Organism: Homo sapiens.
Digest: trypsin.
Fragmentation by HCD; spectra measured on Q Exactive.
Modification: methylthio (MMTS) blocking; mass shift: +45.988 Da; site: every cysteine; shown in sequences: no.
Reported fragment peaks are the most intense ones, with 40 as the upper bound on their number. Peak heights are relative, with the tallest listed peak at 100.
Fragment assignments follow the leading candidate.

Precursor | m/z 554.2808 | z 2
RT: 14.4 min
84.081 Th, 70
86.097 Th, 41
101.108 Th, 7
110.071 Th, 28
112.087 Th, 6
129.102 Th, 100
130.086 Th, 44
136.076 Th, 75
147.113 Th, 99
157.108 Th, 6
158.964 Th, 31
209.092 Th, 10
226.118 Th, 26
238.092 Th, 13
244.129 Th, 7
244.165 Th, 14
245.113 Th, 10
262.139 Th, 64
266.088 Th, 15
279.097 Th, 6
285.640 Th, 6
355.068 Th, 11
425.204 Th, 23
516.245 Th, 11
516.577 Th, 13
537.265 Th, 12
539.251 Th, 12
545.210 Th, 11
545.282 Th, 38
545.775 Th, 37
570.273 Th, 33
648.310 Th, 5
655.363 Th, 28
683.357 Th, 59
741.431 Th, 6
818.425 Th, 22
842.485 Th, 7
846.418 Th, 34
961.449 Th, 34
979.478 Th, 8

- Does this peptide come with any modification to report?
  None to report.

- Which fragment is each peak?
  84.08 -> imm K-17, 86.10 -> imm L/I, 101.11 -> imm K, 112.09 -> imm R-17, 129.10 -> y1-18, 130.09 -> y1-17, 136.08 -> imm Y, 147.11 -> y1, 244.13 -> y2-18, 245.11 -> y2-17, 262.14 -> y2, 279.10 -> int YD, 285.64 -> b5^2, 425.20 -> y3, 570.27 -> b5, 655.36 -> a6, 683.36 -> b6, 818.43 -> a7, 846.42 -> b7, 961.45 -> b8

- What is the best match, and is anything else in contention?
  RNQGNLYDK (0.99)

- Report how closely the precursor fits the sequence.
  The computed m/z is 554.2807; the error is therefore +0.2 ppm.

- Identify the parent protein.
  Dolichyl-diphosphooligosaccharide--protein glycosyltransferase subunit STT3B (STT3B, Q8TCJ2), residues 505 to 513.

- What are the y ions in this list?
  y1, y2 and y3.